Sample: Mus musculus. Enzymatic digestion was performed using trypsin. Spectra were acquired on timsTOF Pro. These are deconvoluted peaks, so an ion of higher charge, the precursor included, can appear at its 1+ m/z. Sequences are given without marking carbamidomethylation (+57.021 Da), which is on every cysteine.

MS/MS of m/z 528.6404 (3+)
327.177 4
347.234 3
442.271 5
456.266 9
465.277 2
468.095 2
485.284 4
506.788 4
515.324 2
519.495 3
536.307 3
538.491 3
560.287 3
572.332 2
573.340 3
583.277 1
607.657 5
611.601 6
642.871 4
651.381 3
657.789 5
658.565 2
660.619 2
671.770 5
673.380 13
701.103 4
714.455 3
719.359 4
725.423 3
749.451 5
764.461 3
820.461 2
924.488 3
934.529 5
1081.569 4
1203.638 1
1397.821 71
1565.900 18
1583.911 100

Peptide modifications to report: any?
Yes, hydroxyisobutyrylation on K4.

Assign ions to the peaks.
347.23 y3, 515.32 y5, 572.33 y6, 673.38 y7, 820.46 y8, 642.87 y11++, 1397.82 y12, 651.38 b5, 764.46 b6, 456.27 b7++, 506.79 b8++, 1583.91 prec

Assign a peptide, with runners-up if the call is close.
SVIK[+86.0368]HLFTGPALSK - 90%

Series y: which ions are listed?
y3, y5, y6, y7, y8, y11 and y12.

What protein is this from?
Fumarylacetoacetase (Fah, P35505), residues 44 to 57.